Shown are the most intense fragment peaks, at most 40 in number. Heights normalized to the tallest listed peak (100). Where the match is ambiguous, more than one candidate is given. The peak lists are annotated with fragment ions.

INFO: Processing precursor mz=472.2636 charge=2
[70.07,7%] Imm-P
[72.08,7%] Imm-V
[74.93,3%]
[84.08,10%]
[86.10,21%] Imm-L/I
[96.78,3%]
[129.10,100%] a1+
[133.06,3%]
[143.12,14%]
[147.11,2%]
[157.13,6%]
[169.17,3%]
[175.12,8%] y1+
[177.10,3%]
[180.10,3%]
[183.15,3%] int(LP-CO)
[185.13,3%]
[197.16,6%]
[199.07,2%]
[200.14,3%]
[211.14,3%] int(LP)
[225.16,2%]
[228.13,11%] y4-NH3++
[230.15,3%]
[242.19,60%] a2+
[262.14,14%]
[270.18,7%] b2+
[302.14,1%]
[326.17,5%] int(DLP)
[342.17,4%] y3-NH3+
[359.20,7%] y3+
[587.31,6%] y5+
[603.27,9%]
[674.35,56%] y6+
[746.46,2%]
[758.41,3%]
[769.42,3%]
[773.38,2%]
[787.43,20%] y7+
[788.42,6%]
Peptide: (cam)-VLSDLPSR
How sure: fairly confident
Lower-ranked matches: none in contention
Mods: carbamidomethylation on the N-terminus | Molecular formula: C40H70N12O14 | Theoretical neutral mass: 942.5134 Da | Error: -0.8 ppm | Intensity explained: 75% | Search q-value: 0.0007 | Precursor neutral mass: 942.513 Da

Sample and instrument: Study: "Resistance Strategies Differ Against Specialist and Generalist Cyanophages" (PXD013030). Experimental condition: organism: Synechococcus; treatment: cyanophage infection. Digest: trypsin. MS2 spectra: HCD, acquired on Q Exactive.